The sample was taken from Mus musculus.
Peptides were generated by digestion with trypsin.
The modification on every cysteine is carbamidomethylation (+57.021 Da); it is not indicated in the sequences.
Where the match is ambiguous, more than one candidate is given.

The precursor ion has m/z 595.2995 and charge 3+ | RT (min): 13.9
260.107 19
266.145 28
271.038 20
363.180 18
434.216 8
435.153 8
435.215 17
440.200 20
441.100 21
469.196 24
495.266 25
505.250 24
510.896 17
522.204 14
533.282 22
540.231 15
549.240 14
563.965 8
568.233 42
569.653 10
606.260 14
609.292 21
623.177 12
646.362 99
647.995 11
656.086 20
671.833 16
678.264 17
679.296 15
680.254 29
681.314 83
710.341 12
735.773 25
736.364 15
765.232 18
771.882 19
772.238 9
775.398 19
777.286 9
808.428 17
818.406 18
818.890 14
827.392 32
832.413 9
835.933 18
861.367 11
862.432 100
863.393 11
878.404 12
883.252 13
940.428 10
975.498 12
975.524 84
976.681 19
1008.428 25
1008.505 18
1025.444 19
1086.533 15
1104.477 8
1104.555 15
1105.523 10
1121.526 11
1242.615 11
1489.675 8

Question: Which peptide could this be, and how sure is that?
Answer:
1. IQAETHEISEIVVCR: 99%

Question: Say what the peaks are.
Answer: 434.216 -> y3; 505.250 -> b9²⁺; 533.282 -> y4; 646.362 -> y5; 671.833 -> y11²⁺; 736.364 -> y12²⁺; 771.882 -> y13²⁺; 775.398 -> y6; 827.392 -> y14-NH3²⁺; 862.432 -> y7; 975.524 -> y8; 1086.533 -> y9-H2O; 1104.555 -> y9; 1121.526 -> b10-NH3

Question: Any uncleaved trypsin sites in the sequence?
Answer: No missed cleavages.

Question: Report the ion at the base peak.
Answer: m/z 862.432 represents y7, namely the last 7 residues (SEIVVCR), charge 1+.

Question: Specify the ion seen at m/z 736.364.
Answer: The annotation at m/z 736.364 is y12²⁺, which stands for the last 12 residues (ETHEISEIVVCR), charge 2+.

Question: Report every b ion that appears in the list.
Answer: b9.